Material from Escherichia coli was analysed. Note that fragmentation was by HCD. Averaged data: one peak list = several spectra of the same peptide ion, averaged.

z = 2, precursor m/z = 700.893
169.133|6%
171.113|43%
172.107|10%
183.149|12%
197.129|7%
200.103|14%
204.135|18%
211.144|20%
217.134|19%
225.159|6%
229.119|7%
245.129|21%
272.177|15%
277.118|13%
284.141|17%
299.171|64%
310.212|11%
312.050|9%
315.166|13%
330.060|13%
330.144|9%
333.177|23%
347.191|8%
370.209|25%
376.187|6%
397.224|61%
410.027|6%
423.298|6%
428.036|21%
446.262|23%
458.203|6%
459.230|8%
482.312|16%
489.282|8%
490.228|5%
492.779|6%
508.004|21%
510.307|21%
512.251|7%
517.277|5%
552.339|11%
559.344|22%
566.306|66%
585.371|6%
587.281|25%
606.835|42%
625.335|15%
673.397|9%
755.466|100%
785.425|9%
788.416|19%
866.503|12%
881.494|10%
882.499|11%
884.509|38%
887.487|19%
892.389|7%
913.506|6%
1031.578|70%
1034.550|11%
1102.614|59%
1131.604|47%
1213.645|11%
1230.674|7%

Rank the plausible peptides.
{"IGVPFVDGGVIKAE": 0.98}

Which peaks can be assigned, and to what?
347.191 = y3+, 559.344 = y5+, 673.397 = y7+, 788.416 = y8+, 887.487 = y9+, 1034.550 = y10+, 1131.604 = y11+, 566.306 = y11++, 1230.674 = y12+, 171.113 = b2+, 785.425 = b8+, 1213.645 = y12-NH3+, 606.835 = y12-H2O++, 459.230 = internal-PFVD

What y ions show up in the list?
y3, y5, y7, y8, y9, y10, y11 and y12.